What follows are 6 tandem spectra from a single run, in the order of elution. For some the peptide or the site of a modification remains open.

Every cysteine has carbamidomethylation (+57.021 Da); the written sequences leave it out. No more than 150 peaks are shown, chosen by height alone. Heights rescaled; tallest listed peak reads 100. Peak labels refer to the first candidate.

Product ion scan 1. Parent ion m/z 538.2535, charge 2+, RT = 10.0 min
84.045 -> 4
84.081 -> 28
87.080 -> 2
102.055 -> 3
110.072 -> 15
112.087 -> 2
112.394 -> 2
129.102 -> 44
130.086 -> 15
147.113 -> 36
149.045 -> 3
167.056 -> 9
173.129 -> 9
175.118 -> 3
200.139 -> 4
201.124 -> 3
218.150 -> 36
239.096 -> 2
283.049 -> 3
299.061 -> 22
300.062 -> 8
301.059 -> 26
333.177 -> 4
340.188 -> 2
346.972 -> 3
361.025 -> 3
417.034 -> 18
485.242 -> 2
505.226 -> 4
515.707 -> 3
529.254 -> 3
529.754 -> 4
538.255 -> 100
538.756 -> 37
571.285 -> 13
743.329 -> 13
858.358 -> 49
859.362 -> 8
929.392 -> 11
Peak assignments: 538.255 parent^2+, 858.358 b8, 129.102 y1-H2O, 538.756 parent^2+ isotope, 147.113 y1, 218.150 y2, 84.081 immonium K-NH3, 130.086 y1-NH3, 571.285 b5, 743.329 b7, 929.392 b9, 859.362 b8 isotope, 200.139 y2-H2O, 529.754 parent-H2O^2+ isotope, 505.226 y5, 333.177 y3, 529.254 parent-H2O^2+, 201.124 y2-NH3, 112.087 immonium R-NH3
Candidate sequences:
* RDLADGDDAK (very likely)
Modifications: none | Elemental formula: C42H70N14O19 | Precursor mass error: -1.6 ppm | Protein: Ribosome-binding factor A (rbfA, A0A3G8M6X0) | Neutral mass: 1074.492 Da

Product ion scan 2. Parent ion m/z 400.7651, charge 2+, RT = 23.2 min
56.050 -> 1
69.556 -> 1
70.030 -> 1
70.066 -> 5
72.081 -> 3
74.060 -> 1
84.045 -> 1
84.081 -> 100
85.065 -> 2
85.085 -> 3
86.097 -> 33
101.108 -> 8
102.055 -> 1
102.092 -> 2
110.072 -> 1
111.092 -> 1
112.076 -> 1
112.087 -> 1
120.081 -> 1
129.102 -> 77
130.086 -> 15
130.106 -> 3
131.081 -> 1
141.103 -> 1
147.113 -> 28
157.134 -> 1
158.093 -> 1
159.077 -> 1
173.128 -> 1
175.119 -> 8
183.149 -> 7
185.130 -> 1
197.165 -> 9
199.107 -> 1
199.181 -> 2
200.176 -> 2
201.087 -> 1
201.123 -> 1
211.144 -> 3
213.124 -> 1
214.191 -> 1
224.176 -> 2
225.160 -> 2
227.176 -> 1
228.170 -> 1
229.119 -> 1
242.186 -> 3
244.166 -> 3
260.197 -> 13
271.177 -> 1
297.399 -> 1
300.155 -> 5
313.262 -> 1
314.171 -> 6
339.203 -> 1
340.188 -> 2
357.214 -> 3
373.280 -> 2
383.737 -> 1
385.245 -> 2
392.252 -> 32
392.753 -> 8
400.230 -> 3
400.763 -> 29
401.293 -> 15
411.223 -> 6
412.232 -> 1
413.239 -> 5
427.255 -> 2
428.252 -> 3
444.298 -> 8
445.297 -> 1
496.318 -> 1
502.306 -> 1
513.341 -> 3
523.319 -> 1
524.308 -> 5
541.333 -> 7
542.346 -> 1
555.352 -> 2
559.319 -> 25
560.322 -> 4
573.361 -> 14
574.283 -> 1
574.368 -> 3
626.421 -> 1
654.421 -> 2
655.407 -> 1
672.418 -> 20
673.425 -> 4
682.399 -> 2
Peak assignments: 84.081 immonium K-NH3, 129.102 y1-H2O, 86.097 immonium L/I, 392.252 parent-NH3^2+, 400.763 parent^2+, 147.113 y1, 130.086 y1-NH3, 573.361 y5, 260.197 y2, 392.753 parent-NH3^2+ isotope, 101.108 a1, 541.333 b5, 314.171 internal EAI, 411.223 b4-NH3, 300.155 internal VEA, 413.239 internal VEAI, 524.308 b5-NH3, 357.214 b3, 72.081 immonium V, 242.186 y2-H2O, 85.085 immonium K-NH3 isotope, 130.106 y1-H2O isotope, 513.341 a5, 428.252 b4, 211.144 b2-NH3, 574.368 y5 isotope, 654.421 b6, 427.255 internal EAII, 199.181 internal II-CO, 340.188 b3-NH3, 373.280 y3, 555.352 y5-H2O, 200.176 a2, 626.421 a6, 157.134 internal AI-CO, 201.087 internal EA, 227.176 internal II, 185.130 internal AI, 228.170 b2, 102.055 immonium E, 339.203 b3-H2O, 229.119 internal VE, 201.123 internal VE-CO, 84.045 immonium E-H2O, 655.407 y6-NH3, 523.319 b5-H2O
Candidate sequences:
* KVEAIIK (very likely)
Modifications: none | Elemental formula: C37H69N9O10 | Precursor mass error: -1.4 ppm | Neutral mass: 799.516 Da

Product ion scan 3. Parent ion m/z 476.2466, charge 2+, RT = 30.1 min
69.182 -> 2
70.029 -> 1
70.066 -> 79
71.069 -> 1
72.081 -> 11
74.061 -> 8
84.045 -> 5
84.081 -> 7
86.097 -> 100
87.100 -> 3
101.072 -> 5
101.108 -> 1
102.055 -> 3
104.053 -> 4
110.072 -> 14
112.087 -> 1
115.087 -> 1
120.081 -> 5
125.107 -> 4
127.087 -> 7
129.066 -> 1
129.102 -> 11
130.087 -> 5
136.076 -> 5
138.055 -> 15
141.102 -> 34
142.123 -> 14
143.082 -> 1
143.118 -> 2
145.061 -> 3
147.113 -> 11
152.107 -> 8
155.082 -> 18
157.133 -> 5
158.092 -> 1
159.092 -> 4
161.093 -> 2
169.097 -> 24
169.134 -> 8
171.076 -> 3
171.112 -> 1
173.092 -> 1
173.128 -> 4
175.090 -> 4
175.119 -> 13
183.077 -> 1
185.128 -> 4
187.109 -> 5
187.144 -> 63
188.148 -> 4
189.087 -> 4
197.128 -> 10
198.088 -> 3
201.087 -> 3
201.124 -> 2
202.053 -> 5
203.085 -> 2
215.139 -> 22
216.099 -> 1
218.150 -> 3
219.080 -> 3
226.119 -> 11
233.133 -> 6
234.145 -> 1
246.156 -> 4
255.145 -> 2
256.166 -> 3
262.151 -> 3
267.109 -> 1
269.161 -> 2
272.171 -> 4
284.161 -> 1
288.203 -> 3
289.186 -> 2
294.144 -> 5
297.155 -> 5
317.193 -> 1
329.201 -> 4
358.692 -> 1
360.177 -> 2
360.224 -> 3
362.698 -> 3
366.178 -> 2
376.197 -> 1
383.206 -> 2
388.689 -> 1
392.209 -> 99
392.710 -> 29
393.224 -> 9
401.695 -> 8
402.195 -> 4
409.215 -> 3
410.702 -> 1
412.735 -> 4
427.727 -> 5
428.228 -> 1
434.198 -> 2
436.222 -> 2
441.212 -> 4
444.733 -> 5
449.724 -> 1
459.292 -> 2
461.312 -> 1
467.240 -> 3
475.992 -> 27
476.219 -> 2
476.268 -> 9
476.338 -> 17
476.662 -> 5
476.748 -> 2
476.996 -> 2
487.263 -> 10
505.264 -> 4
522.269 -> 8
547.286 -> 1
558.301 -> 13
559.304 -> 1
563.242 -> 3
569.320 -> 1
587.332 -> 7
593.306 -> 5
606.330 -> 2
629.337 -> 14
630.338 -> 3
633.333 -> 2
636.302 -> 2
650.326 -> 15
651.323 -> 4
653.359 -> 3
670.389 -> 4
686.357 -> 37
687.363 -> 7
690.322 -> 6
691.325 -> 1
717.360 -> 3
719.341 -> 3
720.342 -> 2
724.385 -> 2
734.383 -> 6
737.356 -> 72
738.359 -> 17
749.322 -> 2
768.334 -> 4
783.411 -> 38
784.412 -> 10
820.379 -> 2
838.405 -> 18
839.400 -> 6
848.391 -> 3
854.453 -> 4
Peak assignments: 86.097 immonium L/I, 737.356 y7, 187.144 a2, 215.139 b2, 838.405 y8, 738.359 y7 isotope, 650.326 y6, 175.119 y1, 197.128 b2-H2O, 393.224 y3, 74.061 immonium T, 522.269 y4, 120.081 immonium F, 593.306 y5, 84.045 immonium E-H2O, 297.155 y5^2+, 246.156 y2, 188.148 a2 isotope, 87.100 immonium L/I isotope, 102.055 immonium E, 719.341 y7-H2O, 198.088 internal SGA-H2O, 467.240 parent-H2O^2+, 360.177 y7-H2O^2+, 720.342 y7-H2O isotope, 216.099 internal SGA, 284.161 b3-H2O, 376.197 y3-NH3, 112.087 immonium R-NH3, 410.702 y8-H2O^2+, 158.092 y1-NH3
Candidate sequences:
* LTSGAEFAR (near certain)
Modifications: none | Elemental formula: C41H66N12O14 | Precursor mass error: -3.7 ppm | Neutral mass: 950.479 Da

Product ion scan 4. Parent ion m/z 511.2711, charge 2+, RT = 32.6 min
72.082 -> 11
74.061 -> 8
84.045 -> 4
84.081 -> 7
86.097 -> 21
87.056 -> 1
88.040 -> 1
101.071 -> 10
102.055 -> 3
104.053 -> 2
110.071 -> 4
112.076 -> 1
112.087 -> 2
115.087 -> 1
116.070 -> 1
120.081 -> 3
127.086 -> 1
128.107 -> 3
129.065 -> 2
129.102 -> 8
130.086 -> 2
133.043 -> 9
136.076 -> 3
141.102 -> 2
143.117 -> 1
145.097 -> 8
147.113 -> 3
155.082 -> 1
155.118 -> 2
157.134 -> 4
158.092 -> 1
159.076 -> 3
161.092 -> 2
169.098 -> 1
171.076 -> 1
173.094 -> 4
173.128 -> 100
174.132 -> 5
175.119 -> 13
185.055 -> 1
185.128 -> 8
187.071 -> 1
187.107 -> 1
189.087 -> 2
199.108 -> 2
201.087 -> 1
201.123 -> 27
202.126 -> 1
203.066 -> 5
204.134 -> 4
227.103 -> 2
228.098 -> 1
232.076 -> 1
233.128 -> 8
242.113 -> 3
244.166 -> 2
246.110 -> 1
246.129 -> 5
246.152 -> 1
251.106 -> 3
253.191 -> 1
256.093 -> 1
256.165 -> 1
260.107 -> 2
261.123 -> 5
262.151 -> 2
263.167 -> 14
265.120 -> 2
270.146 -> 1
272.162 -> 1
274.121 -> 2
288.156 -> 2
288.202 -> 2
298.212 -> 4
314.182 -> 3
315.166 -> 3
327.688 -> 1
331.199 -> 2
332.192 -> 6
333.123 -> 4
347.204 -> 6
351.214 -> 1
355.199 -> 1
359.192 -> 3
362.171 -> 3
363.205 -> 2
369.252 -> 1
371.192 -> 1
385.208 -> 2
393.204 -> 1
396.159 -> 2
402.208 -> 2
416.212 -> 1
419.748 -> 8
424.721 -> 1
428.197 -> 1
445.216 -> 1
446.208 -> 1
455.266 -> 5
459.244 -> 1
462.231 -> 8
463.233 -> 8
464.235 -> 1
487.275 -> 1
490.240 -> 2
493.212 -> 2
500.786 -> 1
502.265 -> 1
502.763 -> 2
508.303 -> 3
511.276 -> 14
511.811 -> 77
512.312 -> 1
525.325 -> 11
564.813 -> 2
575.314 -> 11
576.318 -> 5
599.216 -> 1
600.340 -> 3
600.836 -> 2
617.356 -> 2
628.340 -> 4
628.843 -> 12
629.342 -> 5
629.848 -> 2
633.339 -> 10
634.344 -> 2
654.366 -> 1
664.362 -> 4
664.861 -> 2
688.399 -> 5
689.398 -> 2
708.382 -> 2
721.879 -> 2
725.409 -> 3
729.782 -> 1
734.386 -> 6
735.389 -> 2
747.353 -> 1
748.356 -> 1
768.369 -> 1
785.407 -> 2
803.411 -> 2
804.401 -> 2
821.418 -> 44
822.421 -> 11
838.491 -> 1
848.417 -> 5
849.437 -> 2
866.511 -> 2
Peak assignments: 173.128 a2, 821.418 y8, 201.123 b2, 86.097 immonium L/I, 822.421 y8 isotope, 72.082 immonium V, 633.339 y6, 101.071 immonium Q, 74.061 a1, 129.102 y1-H2O, 84.081 immonium K-NH3, 734.386 y7, 332.192 y3, 174.132 a2 isotope, 204.134 y2, 84.045 immonium Q-NH3, 315.166 y3-NH3, 147.113 y1, 159.076 internal TG, 314.182 y3-H2O, 359.192 internal STGL, 161.092 internal ST-CO, 130.086 y1-NH3, 189.087 internal ST, 260.107 internal MQ, 402.208 y8-H2O^2+, 735.389 y7 isotope, 104.053 immonium M, 288.156 b3, 803.411 y8-H2O, 634.344 y6 isotope, 187.107 y2-NH3, 202.126 b2 isotope, 446.208 y4-NH3, 270.146 b3-H2O, 246.110 internal STG, 171.076 internal ST-H2O, 371.192 b4-H2O, 502.265 parent-H2O^2+, 272.162 internal TGL, 228.098 internal STG-H2O
Candidate sequences:
* TVSTGLMQGK (very likely)
Modifications: none | Elemental formula: C42H76N12O15S | Precursor mass error: +0.3 ppm | Protein: Enoyl-[acyl-carrier-protein] reductase [NADH] (fabI, A0ABX6EI86) | Neutral mass: 1020.528 Da
Probably mixed in: LALAEPPRR (2+), giving 175.119 y1, 185.128 b2, 298.212 b3, 369.252 b4, 525.325 y4, 654.366 y5, 725.409 y6, 838.491 y7

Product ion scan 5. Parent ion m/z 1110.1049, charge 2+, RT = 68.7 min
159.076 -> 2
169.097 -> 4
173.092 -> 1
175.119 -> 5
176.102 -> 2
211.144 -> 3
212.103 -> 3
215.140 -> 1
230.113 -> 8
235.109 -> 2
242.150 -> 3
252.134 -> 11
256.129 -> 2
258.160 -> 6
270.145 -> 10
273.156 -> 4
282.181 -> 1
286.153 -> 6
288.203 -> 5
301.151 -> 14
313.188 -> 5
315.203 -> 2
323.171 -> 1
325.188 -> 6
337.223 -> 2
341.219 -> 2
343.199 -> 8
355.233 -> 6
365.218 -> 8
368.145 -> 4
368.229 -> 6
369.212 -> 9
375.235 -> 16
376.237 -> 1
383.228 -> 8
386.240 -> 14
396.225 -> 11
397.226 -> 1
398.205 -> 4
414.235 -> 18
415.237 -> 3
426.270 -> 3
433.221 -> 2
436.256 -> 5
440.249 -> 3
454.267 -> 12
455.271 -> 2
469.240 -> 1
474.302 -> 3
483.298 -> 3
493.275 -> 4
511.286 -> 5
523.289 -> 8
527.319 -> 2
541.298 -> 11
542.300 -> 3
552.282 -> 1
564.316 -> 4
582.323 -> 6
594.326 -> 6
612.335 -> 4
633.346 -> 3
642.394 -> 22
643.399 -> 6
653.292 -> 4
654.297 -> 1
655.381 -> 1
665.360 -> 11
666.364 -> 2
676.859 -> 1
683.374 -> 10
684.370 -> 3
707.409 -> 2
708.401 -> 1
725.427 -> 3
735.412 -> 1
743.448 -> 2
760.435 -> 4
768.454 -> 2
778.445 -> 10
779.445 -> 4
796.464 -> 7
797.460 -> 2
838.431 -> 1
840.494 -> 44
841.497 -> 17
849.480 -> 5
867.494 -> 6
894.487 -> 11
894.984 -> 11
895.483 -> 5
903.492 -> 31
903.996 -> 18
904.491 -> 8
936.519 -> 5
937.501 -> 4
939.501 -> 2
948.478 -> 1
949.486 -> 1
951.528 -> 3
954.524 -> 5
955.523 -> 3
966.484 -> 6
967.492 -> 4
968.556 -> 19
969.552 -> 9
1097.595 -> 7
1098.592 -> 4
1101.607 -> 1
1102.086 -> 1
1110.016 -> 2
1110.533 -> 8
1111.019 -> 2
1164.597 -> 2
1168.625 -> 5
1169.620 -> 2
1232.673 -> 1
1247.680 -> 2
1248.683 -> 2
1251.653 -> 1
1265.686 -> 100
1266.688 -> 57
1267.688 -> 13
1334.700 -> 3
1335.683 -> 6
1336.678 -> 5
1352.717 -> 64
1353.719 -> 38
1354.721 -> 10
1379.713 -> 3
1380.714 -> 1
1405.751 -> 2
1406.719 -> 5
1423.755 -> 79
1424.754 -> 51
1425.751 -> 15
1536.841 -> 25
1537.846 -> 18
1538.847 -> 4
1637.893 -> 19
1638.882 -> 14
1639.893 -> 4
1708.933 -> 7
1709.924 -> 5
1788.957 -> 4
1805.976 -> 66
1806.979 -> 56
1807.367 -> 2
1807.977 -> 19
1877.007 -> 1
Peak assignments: nothing assigned
Candidate sequences: no confident match
Neutral mass: 2218.195 Da

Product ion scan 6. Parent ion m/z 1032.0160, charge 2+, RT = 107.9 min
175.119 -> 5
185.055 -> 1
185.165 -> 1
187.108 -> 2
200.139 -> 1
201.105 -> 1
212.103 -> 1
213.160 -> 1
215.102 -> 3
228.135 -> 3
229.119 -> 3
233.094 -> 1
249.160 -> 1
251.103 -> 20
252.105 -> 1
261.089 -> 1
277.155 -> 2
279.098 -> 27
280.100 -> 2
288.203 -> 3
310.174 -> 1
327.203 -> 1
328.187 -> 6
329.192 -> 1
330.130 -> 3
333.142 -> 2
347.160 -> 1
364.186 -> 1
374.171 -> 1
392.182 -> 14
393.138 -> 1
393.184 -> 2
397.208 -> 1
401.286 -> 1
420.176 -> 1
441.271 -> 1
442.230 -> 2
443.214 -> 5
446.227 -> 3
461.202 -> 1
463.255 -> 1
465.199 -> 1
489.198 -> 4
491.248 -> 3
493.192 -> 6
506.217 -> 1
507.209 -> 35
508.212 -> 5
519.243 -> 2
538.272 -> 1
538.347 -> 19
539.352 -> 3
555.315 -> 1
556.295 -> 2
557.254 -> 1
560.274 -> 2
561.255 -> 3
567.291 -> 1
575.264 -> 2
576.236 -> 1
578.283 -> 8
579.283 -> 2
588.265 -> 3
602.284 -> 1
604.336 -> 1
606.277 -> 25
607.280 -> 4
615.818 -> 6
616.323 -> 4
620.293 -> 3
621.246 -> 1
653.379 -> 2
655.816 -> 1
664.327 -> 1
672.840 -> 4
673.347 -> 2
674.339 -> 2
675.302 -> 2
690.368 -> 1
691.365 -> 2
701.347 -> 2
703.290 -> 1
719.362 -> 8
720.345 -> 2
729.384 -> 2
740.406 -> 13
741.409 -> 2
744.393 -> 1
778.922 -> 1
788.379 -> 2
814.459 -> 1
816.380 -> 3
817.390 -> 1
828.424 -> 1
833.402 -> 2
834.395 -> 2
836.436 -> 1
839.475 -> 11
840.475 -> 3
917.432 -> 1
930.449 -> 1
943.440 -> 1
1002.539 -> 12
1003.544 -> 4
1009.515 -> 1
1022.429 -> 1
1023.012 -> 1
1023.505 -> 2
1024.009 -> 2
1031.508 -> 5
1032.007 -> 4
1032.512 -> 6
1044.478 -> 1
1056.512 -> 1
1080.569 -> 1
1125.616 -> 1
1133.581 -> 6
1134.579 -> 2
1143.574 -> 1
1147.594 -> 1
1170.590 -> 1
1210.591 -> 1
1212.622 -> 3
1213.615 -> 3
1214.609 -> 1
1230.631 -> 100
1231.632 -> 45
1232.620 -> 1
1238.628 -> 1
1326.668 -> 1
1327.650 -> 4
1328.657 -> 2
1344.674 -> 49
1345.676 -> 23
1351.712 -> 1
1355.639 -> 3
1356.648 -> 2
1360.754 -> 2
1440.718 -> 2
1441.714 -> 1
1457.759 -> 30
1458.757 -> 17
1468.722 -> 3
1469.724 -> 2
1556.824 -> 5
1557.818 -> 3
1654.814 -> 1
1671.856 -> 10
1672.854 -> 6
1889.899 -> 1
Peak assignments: nothing assigned
Candidate sequences: no confident match
Neutral mass: 2062.017 Da

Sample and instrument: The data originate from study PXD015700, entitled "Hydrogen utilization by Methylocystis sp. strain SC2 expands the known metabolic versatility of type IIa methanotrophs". The sample under study is from Methylocystis hydrogenophila. The study tests whether the type IIa methanotroph Methylocystis sp. strain SC2 can use hydrogen together with methane to raise biomass and protein yield. Cultures were grown at different CH4/O2 ratios with or without added H2, and their proteomes were compared by label-free proteomics. Experimental condition: strain: SC2; material: cells. Proteins were digested with trypsin. The instrument used was Q Exactive.